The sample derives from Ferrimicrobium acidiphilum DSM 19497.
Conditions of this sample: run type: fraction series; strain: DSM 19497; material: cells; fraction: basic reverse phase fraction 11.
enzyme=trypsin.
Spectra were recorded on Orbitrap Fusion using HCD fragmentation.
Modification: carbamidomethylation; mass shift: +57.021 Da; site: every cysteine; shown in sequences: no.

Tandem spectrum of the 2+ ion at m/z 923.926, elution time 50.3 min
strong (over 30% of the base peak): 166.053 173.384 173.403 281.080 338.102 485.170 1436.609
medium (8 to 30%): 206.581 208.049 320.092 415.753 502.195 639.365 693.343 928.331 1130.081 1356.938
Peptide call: YVTLTDILGAEDAFGDM(ox)
Confidence: strong, 90%
Formula: C81H123N17O30S; Backbone bonds with an ion: 6 of 16; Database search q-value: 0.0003; Neutral mass: 1845.837 Da; Termini: one end was not made by the enzyme; Stretches of unproven order: Y1-D6, G9-A13
Assignments: 166.053 -> y1, 281.080 -> y2, 338.102 -> y3, 485.170 -> y4, 928.331 -> y9, 693.343 -> b6, 320.092 -> y3-H2O